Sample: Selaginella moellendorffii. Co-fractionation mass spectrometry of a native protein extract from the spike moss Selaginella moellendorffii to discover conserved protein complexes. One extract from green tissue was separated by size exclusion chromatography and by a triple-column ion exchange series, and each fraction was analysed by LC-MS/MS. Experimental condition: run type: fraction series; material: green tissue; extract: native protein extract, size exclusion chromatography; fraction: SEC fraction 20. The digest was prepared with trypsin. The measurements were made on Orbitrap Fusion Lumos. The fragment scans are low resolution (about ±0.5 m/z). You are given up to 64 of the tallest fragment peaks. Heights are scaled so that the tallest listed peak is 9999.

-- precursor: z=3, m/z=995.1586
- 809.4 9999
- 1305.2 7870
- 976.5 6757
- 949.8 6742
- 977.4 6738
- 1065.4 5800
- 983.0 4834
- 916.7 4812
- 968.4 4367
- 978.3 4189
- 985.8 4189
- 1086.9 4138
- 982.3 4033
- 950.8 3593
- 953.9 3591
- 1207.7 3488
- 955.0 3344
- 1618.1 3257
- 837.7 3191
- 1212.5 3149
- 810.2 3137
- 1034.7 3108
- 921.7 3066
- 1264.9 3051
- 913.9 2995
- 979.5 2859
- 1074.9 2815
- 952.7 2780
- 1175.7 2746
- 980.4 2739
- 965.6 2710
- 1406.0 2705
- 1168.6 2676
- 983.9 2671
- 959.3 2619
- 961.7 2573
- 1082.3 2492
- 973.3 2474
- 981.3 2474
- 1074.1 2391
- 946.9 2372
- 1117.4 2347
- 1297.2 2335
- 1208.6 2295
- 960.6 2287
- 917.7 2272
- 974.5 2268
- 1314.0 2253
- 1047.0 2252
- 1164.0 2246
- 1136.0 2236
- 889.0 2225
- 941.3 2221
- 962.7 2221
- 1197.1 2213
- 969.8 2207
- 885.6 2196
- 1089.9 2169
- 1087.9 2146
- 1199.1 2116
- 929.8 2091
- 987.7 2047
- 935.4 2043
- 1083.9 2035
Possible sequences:
- AGFYDIGIGAGLESM[Oxidation]TANLVAWEGSVNPK | 0.90
Molecular formula: C133H203N33O43S
Backbone bonds with an ion: 6 of 28
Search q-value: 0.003
Identified fragments: 916.7 [y8] | 987.7 [y9] | 1086.9 [y10] | 837.7 [b8] | 965.6 [b10] | 1264.9 [b13] | 949.8 [b19++] | 1034.7 [b21++] | 969.8 [y9-H2O] | 1314.0 [y12 or b26++] | 917.7 [y8 M+1] | 1087.9 [y10 M+1]